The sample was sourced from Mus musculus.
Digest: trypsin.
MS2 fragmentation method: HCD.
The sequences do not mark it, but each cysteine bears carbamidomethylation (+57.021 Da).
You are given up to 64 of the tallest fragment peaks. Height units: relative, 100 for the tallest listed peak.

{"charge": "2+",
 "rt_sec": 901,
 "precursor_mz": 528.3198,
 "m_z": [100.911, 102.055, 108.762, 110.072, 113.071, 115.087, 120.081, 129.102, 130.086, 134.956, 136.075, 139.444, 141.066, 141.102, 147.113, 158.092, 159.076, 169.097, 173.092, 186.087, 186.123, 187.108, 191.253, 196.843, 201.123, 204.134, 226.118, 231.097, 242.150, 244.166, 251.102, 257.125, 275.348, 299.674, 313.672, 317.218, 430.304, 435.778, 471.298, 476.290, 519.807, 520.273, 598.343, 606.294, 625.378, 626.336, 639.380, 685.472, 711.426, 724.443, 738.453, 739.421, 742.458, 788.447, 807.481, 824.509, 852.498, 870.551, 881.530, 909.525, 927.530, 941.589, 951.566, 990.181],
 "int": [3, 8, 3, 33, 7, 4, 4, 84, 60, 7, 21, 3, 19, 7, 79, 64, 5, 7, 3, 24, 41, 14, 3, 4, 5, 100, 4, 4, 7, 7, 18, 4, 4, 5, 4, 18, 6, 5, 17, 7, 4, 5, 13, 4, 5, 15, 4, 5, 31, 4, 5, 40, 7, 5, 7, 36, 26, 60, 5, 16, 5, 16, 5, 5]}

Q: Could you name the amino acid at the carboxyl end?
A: Lysine (K).

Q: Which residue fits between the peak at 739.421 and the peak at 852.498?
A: Here the gap is 113.077, a match for leucine or isoleucine (L/I) with its residue mass of 113.084.

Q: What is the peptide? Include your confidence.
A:
1. NAGQRVLLGK [99%]

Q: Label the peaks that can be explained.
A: 129.102 y1-H2O; 130.086 y1-NH3; 147.113 y1; 158.092 a2; 186.087 b2; 186.123 y2-H2O; 187.108 y2-NH3; 204.134 y2; 257.125 int(AGQ); 313.672 b6^2; 317.218 y3; 430.304 y4; 435.778 y8^2; 471.298 y9^2; 519.807 p-NH3^2; 598.343 a6; 626.336 b6; 685.472 y6; 711.426 a7; 739.421 b7; 824.509 a8; 852.498 b8; 870.551 y8; 881.530 a9; 909.525 b9; 941.589 y9